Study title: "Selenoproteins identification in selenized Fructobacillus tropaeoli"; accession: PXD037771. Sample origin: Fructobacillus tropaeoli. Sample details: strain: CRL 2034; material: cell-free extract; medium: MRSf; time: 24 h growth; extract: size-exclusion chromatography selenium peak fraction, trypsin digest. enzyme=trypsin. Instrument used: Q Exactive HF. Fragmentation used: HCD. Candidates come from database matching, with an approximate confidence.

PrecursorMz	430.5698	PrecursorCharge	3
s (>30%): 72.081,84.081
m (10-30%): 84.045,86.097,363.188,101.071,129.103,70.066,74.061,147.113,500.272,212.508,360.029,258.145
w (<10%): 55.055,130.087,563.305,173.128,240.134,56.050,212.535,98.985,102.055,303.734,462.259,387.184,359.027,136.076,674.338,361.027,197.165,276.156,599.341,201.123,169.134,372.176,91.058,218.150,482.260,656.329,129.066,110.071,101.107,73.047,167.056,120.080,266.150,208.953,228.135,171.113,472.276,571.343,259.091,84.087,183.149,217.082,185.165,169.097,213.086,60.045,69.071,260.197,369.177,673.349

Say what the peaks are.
{"y1": 147.11, "y1++": 74.06, "y2": 276.16, "y3": 363.19, "y4": 462.26, "y5": 563.31, "b2": 258.15, "b3": 387.18, "b4": 500.27, "b5": 599.34, "y1-H2O": 129.10, "y1-NH3": 130.09, "y6-H2O": 673.35, "y6-NH3": 674.34, "b2-H2O": 240.13, "b3-H2O": 369.18, "b4-H2O": 482.26, "a1": 101.11, "a4": 472.28, "a5": 571.34, "int TV-CO": 173.13, "int TV": 201.12, "int SE": 217.08, "int VQ": 228.14, "int EE": 259.09, "int EEI": 372.18, "S immonium": 60.05, "V immonium": 72.08, "E-H2O immonium": 84.05, "K-NH3 immonium": 84.08, "L/I immonium": 86.10, "Q immonium": 101.07, "E immonium": 102.06}

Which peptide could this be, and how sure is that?
KEEIVQTVSEK, probability 0.99

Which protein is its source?
Integral membrane protein (FTRO_0120120, A0A3F3H3J0), residues 34 to 44; the same sequence is also encoded elsewhere (other genes: 1).

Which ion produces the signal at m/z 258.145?
m/z 258.145 is assigned as b2, that is, the first 2 residues (KE), charge 1+.

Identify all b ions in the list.
b2, b3, b4 and b5.